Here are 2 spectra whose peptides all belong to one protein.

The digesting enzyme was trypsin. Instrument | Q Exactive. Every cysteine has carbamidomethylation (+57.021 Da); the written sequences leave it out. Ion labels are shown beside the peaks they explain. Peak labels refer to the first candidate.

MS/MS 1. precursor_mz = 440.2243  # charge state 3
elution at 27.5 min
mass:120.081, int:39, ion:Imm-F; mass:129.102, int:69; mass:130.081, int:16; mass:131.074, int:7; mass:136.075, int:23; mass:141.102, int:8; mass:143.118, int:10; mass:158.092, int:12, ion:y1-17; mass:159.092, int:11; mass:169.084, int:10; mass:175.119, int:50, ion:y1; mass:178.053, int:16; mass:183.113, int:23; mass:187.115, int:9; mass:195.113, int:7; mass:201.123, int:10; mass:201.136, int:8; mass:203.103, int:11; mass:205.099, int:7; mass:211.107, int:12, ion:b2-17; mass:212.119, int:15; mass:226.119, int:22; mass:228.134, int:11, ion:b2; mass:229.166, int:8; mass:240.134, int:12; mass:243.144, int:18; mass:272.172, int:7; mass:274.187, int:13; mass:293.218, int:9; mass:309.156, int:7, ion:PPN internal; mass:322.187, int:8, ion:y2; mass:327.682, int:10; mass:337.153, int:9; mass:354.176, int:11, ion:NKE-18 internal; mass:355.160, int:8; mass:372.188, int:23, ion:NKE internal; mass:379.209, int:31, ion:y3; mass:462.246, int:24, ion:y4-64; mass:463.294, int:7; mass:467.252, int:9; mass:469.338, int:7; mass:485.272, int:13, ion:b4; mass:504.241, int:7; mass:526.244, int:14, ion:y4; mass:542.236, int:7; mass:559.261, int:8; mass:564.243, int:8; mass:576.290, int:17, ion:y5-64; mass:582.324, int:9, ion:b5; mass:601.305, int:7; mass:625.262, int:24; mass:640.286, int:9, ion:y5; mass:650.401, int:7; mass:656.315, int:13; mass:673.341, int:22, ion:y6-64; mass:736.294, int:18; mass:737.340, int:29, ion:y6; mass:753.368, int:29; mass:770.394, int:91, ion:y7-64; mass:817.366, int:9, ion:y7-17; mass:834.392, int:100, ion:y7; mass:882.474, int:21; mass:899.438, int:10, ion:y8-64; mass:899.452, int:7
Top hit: LNKEPPNM[Oxidation]GFR
Reliability: almost certain, 99%

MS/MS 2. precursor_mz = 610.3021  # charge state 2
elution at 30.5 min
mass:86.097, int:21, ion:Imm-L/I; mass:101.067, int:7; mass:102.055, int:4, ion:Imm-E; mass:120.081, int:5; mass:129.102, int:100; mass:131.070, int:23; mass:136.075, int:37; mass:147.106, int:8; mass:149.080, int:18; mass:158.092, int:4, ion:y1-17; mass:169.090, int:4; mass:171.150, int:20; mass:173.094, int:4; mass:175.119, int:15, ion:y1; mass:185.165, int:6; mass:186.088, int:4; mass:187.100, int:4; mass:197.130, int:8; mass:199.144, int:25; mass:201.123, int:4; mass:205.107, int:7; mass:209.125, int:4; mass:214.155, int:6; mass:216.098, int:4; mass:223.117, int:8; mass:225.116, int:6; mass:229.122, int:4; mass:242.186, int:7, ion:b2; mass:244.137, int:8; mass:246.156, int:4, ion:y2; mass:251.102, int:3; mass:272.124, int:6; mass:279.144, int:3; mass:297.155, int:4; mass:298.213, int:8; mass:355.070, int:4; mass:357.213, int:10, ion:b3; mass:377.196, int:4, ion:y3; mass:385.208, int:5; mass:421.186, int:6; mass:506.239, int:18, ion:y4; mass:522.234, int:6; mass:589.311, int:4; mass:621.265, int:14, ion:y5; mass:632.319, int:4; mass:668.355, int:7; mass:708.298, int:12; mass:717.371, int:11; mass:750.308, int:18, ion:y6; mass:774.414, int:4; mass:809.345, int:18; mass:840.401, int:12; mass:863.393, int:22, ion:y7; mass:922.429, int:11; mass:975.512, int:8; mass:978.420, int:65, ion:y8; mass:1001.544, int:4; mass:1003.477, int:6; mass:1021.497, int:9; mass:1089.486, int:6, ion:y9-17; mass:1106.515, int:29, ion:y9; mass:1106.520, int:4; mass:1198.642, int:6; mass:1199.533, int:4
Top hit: IKDIEDEMAR
Reliability: almost certain, 99%

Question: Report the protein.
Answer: OBG-type G domain-containing protein (LOC112294795, A9RSR8, Physcomitrium patens).

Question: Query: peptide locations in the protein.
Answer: IKDIEDEMAR (8-17), LNKEPPNMGFR (172-182).

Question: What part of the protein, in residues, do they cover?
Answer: 21 of 368 amino acid residues (6%).